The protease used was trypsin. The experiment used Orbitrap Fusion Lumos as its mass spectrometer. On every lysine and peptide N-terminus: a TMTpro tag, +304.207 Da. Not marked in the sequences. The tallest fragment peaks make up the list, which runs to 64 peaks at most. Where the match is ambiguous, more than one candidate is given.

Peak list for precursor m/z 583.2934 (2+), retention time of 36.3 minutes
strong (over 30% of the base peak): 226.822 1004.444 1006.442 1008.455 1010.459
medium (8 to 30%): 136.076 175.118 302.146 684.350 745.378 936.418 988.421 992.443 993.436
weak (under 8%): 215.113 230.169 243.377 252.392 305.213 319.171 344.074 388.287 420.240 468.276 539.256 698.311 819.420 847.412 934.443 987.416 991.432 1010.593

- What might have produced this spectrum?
  * YDTYSGR 98%

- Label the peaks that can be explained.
  imm. Y (136.076), y1 (175.118), y2-NH3 (215.113), y3-NH3 (302.146), cleaved tag (305.213), y3 (319.171), b1 (468.276), b3 (684.350), y6 (698.311), a4 (819.420), b4 (847.412), b5 (934.443)

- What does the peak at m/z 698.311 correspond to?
  m/z 698.311 is labelled y6, which refers to the last 6 residues (DTYSGR), charge 1+.

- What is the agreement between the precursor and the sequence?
  Referenced to the computed m/z of 583.2941, the error is -1.2 ppm.

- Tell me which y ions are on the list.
  y1, y3 and y6.

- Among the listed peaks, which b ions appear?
  b1, b3, b4 and b5.